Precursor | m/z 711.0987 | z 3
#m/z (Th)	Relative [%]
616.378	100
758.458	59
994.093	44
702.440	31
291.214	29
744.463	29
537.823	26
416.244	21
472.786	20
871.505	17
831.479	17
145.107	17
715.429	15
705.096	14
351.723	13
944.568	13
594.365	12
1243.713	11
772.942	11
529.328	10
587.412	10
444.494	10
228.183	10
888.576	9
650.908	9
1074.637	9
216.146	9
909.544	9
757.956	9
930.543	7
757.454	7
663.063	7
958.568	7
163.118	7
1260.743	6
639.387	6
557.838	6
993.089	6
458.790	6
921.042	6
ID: [iTRAQ4plex]-AVK[iTRAQ4plex]DELLGEK[iTRAQ4plex]PEVK[iTRAQ4plex] (near certain, 99%)
Modified residues: an iTRAQ 4-plex tag on the N-terminus, an iTRAQ 4-plex tag on K3, an iTRAQ 4-plex tag on K10 and an iTRAQ 4-plex tag on K14
Calculated mass: 2130.2747 Da
Mass error: -0.2 ppm
Bond coverage: 11 of 13
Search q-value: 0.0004
From protein: Nuclear factor 1 C-type (NFIC, P08651)
Protein positions: 56-69
Organism: Homo sapiens
Residues whose order the peaks leave open: V2-K3, P11-E12
Labelled peaks: 616.378 (y4) | 758.458 (b10 2+) | 702.440 (b4) | 291.214 (y1) | 537.823 (y7 2+) | 416.244 (b5 2+) | 472.786 (b6 2+) | 871.505 (b12 2+) | 831.479 (b5) | 715.429 (y10 2+) | 705.096 (p-H2O 3+) | 351.723 (b4 2+) | 944.568 (b6) | 594.365 (y8 2+) | 1243.713 (b9) | 772.942 (y11 2+) | 529.328 (b7 2+) | 587.412 (b3) | 888.576 (y5) | 650.908 (y9 2+) | 1074.637 (y7) | 216.146 (b1) | 958.568 (y13 2+) | 639.387 (y13 3+) | 557.838 (b8 2+) | 921.042 (b13 2+)

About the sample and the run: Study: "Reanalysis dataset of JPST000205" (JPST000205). The material is from Homo sapiens. Conditions of this sample: strain: HCT116; material: cells; health: colorectal cancer; itraq mix: metastatic clone (116, 117) vs non-metastatic parent clone (114, 115). Protease used: trypsin. Instrument | LTQ Orbitrap Velos.